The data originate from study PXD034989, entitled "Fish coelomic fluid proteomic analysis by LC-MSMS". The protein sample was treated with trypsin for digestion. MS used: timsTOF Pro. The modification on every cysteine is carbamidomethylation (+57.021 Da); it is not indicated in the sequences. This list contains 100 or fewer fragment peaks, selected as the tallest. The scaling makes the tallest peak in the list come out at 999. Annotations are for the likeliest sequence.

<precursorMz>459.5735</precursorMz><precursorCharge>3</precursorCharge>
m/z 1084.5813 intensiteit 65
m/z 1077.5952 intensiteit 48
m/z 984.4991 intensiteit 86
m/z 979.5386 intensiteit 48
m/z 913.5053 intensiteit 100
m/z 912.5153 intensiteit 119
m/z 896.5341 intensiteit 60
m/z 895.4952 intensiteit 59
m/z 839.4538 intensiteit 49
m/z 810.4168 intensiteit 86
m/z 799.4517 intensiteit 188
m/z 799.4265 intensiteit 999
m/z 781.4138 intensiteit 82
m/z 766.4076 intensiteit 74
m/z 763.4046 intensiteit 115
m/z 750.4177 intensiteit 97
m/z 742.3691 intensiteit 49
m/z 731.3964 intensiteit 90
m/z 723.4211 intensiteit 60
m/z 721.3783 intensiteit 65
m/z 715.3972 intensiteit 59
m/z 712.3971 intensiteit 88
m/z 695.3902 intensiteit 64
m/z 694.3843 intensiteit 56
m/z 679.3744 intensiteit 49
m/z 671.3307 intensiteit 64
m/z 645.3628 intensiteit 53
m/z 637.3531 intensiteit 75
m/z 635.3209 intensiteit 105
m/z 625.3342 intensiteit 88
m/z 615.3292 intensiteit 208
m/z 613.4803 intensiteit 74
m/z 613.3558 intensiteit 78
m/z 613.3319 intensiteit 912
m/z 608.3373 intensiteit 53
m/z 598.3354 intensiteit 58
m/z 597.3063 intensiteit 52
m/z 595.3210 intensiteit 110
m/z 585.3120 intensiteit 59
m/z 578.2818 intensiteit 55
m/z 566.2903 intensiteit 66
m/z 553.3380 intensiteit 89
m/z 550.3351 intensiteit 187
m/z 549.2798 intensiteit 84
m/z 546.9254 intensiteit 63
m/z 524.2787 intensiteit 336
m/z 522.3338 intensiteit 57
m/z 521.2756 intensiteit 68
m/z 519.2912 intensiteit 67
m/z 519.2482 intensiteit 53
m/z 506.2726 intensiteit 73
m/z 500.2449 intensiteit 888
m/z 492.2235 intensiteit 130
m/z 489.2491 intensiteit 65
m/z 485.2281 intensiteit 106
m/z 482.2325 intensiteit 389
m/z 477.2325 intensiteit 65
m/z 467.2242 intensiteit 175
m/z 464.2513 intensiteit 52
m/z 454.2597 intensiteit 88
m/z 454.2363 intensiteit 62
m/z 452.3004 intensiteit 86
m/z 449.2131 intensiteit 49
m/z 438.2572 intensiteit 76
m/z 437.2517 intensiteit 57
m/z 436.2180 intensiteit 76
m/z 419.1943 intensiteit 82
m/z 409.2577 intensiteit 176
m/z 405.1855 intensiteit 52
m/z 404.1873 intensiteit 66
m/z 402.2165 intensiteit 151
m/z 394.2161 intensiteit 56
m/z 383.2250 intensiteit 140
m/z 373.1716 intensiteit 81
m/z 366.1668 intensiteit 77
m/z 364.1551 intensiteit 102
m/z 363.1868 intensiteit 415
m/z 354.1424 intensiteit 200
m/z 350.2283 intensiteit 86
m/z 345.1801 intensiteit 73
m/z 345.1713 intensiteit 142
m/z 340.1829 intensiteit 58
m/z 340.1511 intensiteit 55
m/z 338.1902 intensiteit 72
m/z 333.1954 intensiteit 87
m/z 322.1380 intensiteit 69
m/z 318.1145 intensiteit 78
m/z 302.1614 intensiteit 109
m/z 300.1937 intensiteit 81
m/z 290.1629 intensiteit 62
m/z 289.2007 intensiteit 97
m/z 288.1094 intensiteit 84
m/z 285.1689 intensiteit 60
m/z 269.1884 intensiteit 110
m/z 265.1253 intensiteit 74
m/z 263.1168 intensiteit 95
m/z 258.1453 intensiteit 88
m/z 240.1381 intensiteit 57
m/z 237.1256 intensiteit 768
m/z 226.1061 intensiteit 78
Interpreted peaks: {"y3 +SEK": 363.1868, "y4 +H": 500.2449, "y5 +L": 613.3319, "y6 +V": 712.3971, "y7 +S": 799.4265, "y8 +L": 912.5153, "y9^2 +E": 521.2756, "b5": 578.2818, "y2-H2O": 258.1453, "y3-H2O": 345.1801, "y4-H2O": 482.2325, "y5-H2O": 595.3210, "y6-H2O": 694.3843, "y7-H2O": 781.4138, "y8-NH3": 895.4952, "a2": 237.1256, "int(LSV)": 300.1937, "int(HSE)": 354.1424, "int(SVLH)": 437.2517, "int(LHSE)": 467.2242, "int(YAEL)": 477.2325}
Peptide matches:
1. TYAELSVLHSEK, probability 99%
PTMs: none
Formula: C61H97N15O21
Calculated monoisotopic mass: 1375.6983 Da
Precursor error: +0.2 ppm
Intensity explained: 46%
Cleavages seen: 7 of 11
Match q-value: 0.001
Order not shown by the fragments: T1-A3, S10-K12